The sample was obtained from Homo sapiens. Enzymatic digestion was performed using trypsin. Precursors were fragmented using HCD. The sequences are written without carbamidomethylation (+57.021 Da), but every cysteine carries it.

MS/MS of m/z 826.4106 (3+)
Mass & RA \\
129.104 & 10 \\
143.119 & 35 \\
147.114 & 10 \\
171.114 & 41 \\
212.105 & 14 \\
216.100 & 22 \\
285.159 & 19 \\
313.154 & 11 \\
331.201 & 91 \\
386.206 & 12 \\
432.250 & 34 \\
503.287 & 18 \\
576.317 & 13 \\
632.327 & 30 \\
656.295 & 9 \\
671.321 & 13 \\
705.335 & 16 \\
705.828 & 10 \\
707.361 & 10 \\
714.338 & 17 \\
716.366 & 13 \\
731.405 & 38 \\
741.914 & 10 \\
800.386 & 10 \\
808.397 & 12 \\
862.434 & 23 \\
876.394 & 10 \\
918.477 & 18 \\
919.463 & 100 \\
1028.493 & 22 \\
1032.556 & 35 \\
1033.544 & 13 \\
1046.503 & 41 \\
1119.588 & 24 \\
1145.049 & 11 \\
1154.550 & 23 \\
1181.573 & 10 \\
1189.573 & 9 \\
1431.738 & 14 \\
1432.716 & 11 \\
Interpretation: VANTSSFHTTPNTSLGMVQ(deam)ATPSK - 99%
Modifications: deamidation on Q19; Calculated monoisotopic mass: 2476.1904 Da; Mass error: +7.9 ppm; Backbone bonds with an ion: 15 of 23; From protein: Mitotic checkpoint serine/threonine-protein kinase BUB1 (BUB1, O43683); Residues: 432-455; Species: Homo sapiens; Precursor neutral mass: 2476.210 Da
Labelled peaks:
mz,ion
147.11,y1
331.20,y3
432.25,y4
503.29,y5
632.33,y6
731.41,y7
862.43,y8
919.46,y9
1032.56,y10
1119.59,y11
1431.74,y14
716.37,y14^2+
1189.57,y23^2+
171.11,b2
285.16,b3
386.21,b4
1046.50,b10
808.40,b16^2+
129.10,y1-H2O
707.36,y14-H2O^2+
1145.05,y22-H2O^2+
1028.49,b10-H2O
671.32,b13-NH3^2+
714.34,b14-H2O^2+
143.12,a2
212.11,internal PN
216.10,internal NT
313.15,internal TPN